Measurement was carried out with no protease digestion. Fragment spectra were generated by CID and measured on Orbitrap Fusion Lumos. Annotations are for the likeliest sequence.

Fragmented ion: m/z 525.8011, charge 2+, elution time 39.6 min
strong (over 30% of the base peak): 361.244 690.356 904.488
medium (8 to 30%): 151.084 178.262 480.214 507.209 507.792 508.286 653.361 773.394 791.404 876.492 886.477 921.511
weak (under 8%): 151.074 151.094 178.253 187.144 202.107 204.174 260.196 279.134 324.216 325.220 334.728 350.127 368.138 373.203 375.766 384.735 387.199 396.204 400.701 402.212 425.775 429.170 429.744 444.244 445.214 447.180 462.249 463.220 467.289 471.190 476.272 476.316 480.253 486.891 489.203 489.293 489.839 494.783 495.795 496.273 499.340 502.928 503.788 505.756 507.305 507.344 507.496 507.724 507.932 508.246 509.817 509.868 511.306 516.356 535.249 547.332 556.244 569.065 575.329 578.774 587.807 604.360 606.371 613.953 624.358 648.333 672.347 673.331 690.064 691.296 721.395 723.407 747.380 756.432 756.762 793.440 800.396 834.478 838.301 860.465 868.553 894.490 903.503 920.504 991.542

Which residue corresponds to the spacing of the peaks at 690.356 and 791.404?
The residue matching the gap of 101.048 is threonine (T), residue mass 101.048.

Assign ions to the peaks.
  260.196 y2+
  361.244 y3+
  476.272 y4+
  793.440 y7+
  894.490 y8+
  462.249 b4+
  575.329 b5+
  690.356 b6+
  791.404 b7+
  396.204 b7++
  904.488 b8+
  445.214 b4-NH3+
  672.347 b6-H2O+
  673.331 b6-NH3+
  773.394 b7-H2O+
  387.199 b7-H2O++
  886.477 b8-H2O+
  547.332 a5+
  876.492 a8+

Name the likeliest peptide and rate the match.
RTGFLDTLK (almost certain)